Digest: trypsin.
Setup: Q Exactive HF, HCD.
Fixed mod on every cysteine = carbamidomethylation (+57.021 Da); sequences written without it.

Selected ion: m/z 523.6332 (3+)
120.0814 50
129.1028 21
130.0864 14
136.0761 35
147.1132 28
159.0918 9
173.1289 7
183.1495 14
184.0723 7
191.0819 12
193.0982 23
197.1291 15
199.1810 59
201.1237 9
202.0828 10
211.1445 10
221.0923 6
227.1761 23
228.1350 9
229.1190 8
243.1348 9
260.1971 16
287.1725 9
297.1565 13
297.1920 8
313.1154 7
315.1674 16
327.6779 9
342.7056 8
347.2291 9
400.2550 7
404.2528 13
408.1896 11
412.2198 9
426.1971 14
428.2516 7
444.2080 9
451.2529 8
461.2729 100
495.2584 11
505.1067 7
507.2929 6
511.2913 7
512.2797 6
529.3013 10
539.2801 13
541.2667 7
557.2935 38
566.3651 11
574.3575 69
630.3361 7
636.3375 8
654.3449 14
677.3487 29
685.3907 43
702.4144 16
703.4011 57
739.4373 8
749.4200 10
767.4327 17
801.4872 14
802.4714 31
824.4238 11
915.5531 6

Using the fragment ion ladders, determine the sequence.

The neutral mass calculated from the precursor m/z 523.6332 and charge 3+ is 1567.878 Da.

y series, read from the C-terminus, beginning at water plus a proton (19.018):
y1 147.1132: +128.0954 = K
y2 260.1971: +113.0839 = L/I
y3 347.2291: +87.0320 = S
y4 404.2528: +57.0237 = G
y5 461.2729: +57.0201 = G
y6 574.3575: +113.0846 = L/I
y7 703.4011: +129.0436 = possibly E
y8 802.4714: +99.0703 = V
y9 915.5531: +113.0817 = L/I
How far from the last y ion to MH+? 653.33 = an open gap

The b ions, taken from the N-terminus, build up from a proton (1.007):
b2 227.1761: +226.1688 = possibly L/I + L/I
b 557.2935: +330.1174 = an open gap
b 654.3449: +97.0514 = P
b 767.4327: +113.0878 = L/I

Putting the steps together: <gap 226.1688><gap 330.1174>PLV<gap 129.0436>LGGSLK. This is not a full sequence. Each L may be isoleucine.

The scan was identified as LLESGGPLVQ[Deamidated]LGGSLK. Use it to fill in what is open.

LL weighs 226.168, for the gap of 226.1688.
ESGG weighs 330.118, for the gap of 330.1174.
Q[Deamidated] weighs 129.043, for the gap of 129.0436.
The whole peptide comes to 1567.882 Da, against 1567.878 measured.

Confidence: near certain, 98%
Assignments:
129.1028 y1-H2O+
130.0864 y1-NH3+
147.1132 y1+
173.1289 int(SL-CO)
183.1495 int(PL-CO)
184.0723 int(SGG-H2O)
199.1810 a2+
201.1237 int(SL)
202.0828 int(SGG)
211.1445 int(PL)
227.1761 b2+
228.1350 int(LGG)
229.1190 int(VQ[Deamidated])
243.1348 int(LE)
260.1971 y2+
315.1674 int(LGGS)
347.2291 y3+
404.2528 y4+
461.2729 y5+
529.3013 a6+
539.2801 b6-H2O+
557.2935 b6+
574.3575 y6+
636.3375 b7-H2O+
654.3449 b7+
685.3907 y7-H2O+
703.4011 y7+
739.4373 a8+
749.4200 b8-H2O+
767.4327 b8+
802.4714 y8+
915.5531 y9+